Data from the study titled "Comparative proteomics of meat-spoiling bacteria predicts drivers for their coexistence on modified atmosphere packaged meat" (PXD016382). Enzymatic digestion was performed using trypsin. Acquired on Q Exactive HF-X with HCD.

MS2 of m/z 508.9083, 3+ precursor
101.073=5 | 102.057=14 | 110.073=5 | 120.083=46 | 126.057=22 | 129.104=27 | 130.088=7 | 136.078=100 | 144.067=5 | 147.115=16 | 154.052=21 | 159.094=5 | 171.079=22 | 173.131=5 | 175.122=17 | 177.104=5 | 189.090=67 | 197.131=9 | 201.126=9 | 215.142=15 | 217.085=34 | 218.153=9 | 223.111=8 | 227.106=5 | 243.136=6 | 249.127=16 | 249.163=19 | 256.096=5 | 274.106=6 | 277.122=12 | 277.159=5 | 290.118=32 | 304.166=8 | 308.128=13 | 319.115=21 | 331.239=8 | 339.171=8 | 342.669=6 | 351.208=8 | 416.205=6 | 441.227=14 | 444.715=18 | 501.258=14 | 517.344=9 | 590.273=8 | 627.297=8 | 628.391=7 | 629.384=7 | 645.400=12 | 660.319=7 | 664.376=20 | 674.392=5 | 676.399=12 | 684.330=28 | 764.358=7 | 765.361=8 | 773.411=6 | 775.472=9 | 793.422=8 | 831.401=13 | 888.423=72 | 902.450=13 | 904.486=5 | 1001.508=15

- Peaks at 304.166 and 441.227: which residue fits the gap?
  Peak-to-peak difference 137.061; matches histidine (H), residue mass 137.059.

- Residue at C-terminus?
  Arginine, i.e. R.

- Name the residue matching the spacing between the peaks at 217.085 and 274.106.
  The difference is 57.021, which corresponds to glycine (G), residue mass 57.021.

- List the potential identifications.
  1. SEGSYIGFGWHER [confident]

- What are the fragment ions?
  102.057 = immonium E, 110.073 = immonium H, 120.083 = immonium F, 136.078 = immonium Y, 159.094 = immonium W, 175.122 = y1, 189.090 = a2, 217.085 = b2, 249.163 = int YI-CO, 256.096 = b3-H2O, 274.106 = b3, 277.159 = int YI, 290.118 = int GSY-H2O, 304.166 = y2, 308.128 = int GSY, 342.669 = y5^2+, 416.205 = y6^2+, 441.227 = y3, 444.715 = y7^2+, 501.258 = y8^2+, 684.330 = y5, 831.401 = y6, 888.423 = y7, 1001.508 = y8